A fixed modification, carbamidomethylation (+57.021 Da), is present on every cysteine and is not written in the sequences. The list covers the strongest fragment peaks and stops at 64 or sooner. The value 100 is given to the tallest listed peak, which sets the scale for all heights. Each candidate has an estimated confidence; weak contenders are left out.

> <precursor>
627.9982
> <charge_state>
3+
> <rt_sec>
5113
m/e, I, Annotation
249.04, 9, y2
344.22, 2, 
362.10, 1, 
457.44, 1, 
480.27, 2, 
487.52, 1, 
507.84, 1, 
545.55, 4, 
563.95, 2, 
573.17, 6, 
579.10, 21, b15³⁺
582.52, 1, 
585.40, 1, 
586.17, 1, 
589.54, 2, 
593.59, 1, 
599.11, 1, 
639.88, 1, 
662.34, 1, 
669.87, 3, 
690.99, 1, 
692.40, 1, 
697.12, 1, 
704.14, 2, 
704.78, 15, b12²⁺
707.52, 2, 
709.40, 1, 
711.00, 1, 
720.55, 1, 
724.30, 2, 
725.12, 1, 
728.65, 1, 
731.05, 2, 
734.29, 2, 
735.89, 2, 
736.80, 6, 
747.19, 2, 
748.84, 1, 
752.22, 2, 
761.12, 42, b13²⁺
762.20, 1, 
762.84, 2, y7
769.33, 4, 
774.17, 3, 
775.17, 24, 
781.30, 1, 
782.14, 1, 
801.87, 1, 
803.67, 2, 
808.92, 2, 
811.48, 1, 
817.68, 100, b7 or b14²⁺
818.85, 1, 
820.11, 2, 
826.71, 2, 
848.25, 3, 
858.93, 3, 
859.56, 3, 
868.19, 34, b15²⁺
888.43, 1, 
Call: NFRAQSLRFGTEIITE - 99%
PTMs: none
Molecular formula: C83H132N24O26
Calculated mass: 1880.9745 Da
Precursor error: -0.9 ppm
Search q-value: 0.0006
Taxon: Schizosaccharomyces pombe
Observed mass: 1880.973 Da

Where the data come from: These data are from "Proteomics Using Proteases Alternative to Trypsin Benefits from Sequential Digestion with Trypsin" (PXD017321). The sample originates from Schizosaccharomyces pombe OY26. The mass spectrometer used was LTQ Orbitrap Elite, with CID as the fragmentation method. Fragments were measured at unit resolution, so match them within 0.5 m/z.